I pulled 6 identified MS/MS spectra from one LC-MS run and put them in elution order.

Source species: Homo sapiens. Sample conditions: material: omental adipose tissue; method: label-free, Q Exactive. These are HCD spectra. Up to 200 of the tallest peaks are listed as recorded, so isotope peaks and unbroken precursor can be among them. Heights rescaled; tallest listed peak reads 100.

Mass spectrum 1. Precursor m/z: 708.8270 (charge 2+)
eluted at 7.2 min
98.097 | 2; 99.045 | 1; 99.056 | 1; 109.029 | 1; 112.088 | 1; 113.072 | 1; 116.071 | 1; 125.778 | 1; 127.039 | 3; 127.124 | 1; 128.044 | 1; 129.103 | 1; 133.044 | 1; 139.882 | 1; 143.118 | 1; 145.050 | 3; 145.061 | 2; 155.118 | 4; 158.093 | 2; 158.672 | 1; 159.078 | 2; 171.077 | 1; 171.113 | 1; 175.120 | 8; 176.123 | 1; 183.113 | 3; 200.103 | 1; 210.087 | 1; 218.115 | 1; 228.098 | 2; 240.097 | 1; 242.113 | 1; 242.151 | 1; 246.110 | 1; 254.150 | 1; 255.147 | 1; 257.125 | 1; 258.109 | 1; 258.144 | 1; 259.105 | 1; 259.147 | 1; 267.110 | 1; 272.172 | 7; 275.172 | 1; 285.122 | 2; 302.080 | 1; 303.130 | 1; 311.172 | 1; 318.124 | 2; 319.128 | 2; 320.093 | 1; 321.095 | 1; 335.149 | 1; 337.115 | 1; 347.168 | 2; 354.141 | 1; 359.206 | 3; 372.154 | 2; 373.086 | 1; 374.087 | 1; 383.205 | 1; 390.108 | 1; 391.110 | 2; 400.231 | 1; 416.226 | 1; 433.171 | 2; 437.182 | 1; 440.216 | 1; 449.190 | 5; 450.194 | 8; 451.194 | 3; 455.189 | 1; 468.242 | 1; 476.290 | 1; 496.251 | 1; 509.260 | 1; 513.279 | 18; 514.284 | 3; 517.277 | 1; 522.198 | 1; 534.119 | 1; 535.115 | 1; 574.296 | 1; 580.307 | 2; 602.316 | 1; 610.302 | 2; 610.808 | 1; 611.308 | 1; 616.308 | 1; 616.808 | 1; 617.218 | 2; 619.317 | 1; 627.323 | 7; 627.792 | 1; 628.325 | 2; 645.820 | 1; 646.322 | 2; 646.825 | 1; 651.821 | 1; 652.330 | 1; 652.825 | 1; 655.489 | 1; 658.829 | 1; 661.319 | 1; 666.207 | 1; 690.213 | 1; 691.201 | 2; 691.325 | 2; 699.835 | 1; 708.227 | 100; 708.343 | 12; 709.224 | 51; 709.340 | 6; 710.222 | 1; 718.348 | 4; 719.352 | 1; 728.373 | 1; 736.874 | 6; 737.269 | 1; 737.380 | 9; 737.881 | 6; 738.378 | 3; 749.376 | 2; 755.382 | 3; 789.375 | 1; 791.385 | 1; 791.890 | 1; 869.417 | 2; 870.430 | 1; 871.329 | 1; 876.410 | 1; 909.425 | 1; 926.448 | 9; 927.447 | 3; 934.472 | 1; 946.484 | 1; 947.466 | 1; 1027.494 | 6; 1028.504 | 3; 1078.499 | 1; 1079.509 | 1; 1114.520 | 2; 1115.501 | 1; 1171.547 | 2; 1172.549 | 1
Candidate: SGTGSTGNQNPGSPR (high, 99%)
Modifications: none; Theoretical neutral mass: 1415.6389 Da; Precursor mass error: +0.4 ppm
Assignments: 112.088 is immonium R-NH3, 145.061 is b2, 158.093 is y1-NH3, 159.078 is GT internal, 175.120 is y1, 176.123 is y1 13C, 218.115 is a3, 228.098 is b3-H2O, 242.113 is PGS internal, 246.110 is b3, 255.147 is y2-NH3, 272.172 is y2, 285.122 is b4-H2O, 303.130 is b4, 359.206 is y3, 372.154 is b5-H2O, 416.226 is y4, 496.251 is y5-NH3, 513.279 is y5, 514.284 is y5 13C, 610.302 is y6-NH3, 611.308 is y6-NH3 13C, 627.323 is y6, 627.792 is y13-H2O++, 628.325 is y6 13C, 755.382 is y7, 869.417 is y8, 909.425 is y9-NH3, 926.448 is y9, 927.447 is y9 13C, 1027.494 is y10, 1028.504 is y10 13C, 1114.520 is y11, 1171.547 is y12, 1172.549 is y12 13C

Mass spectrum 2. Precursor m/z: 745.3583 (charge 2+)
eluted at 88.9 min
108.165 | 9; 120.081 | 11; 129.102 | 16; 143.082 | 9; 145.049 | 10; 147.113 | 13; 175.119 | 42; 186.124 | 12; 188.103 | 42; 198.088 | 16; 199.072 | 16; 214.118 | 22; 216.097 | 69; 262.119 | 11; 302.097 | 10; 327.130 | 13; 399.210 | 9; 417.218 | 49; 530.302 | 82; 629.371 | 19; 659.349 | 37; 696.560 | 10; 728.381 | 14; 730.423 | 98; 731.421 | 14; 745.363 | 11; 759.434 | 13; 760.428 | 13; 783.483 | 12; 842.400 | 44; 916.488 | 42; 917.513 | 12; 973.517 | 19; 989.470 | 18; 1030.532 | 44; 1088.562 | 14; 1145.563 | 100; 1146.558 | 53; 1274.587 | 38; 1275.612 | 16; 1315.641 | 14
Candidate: NTEN(+0.98)GGWTVIQNR (high, 99%)
Modifications: deamidation on N4; Theoretical neutral mass: 1488.6957 Da; Precursor mass error: +4.2 ppm
Assignments: 175.119 is y1, 188.103 is a2, 198.088 is b2-H2O, 199.072 is b2-NH3, 216.097 is b2, 302.097 is EN(+0.98)G internal, 327.130 is b3-H2O, 399.210 is y3-H2O, 417.218 is y3, 530.302 is y4, 629.371 is y5, 730.423 is y6, 731.421 is y6 13C, 916.488 is y7, 973.517 is y8, 1030.532 is y9, 1145.563 is y10, 1146.558 is y10 13C

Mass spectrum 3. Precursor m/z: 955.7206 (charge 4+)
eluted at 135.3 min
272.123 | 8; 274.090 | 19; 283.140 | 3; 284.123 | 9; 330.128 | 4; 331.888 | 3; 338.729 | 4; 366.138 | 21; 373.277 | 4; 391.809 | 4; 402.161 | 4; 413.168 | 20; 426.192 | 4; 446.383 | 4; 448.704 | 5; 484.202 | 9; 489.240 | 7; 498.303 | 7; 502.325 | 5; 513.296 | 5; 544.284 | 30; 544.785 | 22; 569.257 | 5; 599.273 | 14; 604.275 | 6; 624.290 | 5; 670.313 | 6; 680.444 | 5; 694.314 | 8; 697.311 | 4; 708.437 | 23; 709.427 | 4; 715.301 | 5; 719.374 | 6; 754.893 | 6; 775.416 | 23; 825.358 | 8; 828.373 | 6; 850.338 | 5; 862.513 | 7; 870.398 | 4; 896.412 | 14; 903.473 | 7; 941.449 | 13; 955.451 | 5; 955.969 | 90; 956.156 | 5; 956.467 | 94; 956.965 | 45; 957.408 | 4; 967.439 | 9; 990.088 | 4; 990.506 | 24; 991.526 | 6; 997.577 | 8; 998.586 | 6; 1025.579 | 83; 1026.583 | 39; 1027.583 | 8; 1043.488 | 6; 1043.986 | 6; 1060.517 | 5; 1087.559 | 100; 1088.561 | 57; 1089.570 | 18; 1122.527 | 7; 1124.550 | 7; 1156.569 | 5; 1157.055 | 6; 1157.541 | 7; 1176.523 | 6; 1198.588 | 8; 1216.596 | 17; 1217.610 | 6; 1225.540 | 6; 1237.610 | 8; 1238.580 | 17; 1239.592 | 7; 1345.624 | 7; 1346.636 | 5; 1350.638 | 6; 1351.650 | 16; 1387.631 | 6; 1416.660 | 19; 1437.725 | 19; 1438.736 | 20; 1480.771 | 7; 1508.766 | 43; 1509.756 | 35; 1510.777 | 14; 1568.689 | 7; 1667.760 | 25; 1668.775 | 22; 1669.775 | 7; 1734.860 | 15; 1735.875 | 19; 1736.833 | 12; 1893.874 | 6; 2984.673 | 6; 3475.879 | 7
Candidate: IVERPLPGYPDAEAPEPSSAGAQAAEEPSGAGSEELIK (fairly high, 90%)
Modifications: none; Theoretical neutral mass: 3818.8487 Da; Precursor mass error: +1.2 ppm
Assignments: 272.123 is AEA internal, 284.123 is PDA internal, 330.128 is AEE internal, 373.277 is y3, 413.168 is PDAE internal, 484.202 is PDAEA internal, 498.303 is b4, 502.325 is y4, 513.296 is b9++, 544.284 is y11++, 544.785 is y11++ 13C, 569.257 is PEPSSA internal, 680.444 is a6, 708.437 is b6, 719.374 is b13++, 754.893 is b14++, 775.416 is y7, 862.513 is b8, 903.473 is y9, 990.506 is y10, 997.577 is a9, 998.586 is a9 13C, 1025.579 is b9, 1026.583 is b9 13C, 1027.583 is b9 13C2, 1043.488 is y22++, 1043.986 is y22++ 13C, 1087.559 is y11, 1088.561 is y11 13C, 1089.570 is y11 13C2, 1156.569 is y24++, 1198.588 is y12-H2O, 1216.596 is y12, 1345.624 is y13, 1346.636 is y13 13C, 1416.660 is y14, 1437.725 is b13, 1438.736 is b13 13C, 1480.771 is a14, 1508.766 is b14, 1734.860 is b16, 1735.875 is b16 13C

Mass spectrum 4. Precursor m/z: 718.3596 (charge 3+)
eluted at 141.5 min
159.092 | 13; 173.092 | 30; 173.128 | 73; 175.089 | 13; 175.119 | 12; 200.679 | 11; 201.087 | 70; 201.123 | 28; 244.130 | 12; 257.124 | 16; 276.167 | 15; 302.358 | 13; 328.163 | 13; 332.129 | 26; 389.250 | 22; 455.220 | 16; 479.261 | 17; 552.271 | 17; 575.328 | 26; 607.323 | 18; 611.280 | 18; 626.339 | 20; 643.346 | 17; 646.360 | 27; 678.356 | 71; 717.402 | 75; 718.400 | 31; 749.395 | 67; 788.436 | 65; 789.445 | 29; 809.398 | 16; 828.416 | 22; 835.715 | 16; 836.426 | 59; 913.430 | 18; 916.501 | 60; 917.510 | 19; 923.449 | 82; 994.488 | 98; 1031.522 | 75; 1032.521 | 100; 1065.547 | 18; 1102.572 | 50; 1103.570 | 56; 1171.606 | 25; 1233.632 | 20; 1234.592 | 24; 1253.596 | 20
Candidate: (+42.01)-LLHEGKAEMADQAAAWLTR (fairly high, 90%)
Modifications: acetylation on the N-terminus; Theoretical neutral mass: 2152.0735 Da; Precursor mass error: -7.7 ppm
Assignments: 159.092 is immonium W, 175.119 is y1, 276.167 is y2, 332.129 is AEM internal, 389.250 is y3, 575.328 is y4, 646.360 is y5, 788.436 is y7, 789.445 is y7 13C, 916.501 is y8, 917.510 is y8 13C, 1031.522 is y9, 1102.572 is y10, 1103.570 is y10 13C

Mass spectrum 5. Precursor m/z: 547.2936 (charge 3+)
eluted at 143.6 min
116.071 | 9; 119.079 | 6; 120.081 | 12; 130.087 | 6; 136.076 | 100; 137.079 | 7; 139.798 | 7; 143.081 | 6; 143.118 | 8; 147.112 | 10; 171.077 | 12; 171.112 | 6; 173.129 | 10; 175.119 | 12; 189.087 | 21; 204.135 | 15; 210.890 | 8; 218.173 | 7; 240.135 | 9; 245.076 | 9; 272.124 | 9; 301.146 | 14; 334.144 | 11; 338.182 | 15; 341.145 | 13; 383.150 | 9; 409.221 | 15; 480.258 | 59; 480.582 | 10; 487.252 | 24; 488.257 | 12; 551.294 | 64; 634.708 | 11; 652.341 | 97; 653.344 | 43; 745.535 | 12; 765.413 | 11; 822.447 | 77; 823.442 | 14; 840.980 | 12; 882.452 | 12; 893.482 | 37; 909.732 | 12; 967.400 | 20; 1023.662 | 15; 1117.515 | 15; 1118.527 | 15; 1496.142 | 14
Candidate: STTSIASVAGLTAAAYR (high, 99%)
Modifications: none; Theoretical neutral mass: 1638.8577 Da; Precursor mass error: +0.8 ppm
Assignments: 136.076 is immonium Y, 137.079 is immonium Y 13C, 143.081 is AA internal, 143.118 is VA-CO internal, 171.077 is b2-H2O, 171.112 is VA internal, 175.119 is y1, 189.087 is b2, 272.124 is b3-H2O, 338.182 is y2, 409.221 is y3, 480.258 is y4, 551.294 is y5, 652.341 is y6, 653.344 is y6 13C, 822.447 is y8, 893.482 is y9

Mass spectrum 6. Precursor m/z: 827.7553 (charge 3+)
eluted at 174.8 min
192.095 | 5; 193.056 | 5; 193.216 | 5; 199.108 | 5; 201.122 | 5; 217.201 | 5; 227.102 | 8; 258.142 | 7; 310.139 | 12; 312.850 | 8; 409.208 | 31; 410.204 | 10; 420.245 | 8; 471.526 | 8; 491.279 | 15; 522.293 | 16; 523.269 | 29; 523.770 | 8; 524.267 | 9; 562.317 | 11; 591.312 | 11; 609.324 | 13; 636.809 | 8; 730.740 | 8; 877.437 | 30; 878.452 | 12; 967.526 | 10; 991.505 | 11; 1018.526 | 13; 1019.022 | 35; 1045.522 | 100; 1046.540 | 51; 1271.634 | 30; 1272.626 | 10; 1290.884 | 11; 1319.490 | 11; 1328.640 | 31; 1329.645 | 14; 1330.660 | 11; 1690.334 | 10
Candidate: SGISTPPDVLSVGPEPAWEAAATTK (fairly high, 90%)
Modifications: none; Theoretical neutral mass: 2480.2435 Da; Precursor mass error: +0.2 ppm
Assignments: 199.108 is TP internal, 201.122 is IS internal, 227.102 is PE internal, 258.142 is b3, 310.139 is PPD internal, 409.208 is PPDV internal, 420.245 is y4, 491.279 is y5, 522.293 is PPDVL internal, 523.269 is y10++, 523.770 is y10++ 13C, 524.267 is y10++ 13C2, 562.317 is y6, 609.324 is PPDVLS internal, 877.437 is y8, 967.526 is b10, 1018.526 is y20++, 1045.522 is y10, 1271.634 is y12, 1328.640 is y13, 1329.645 is y13 13C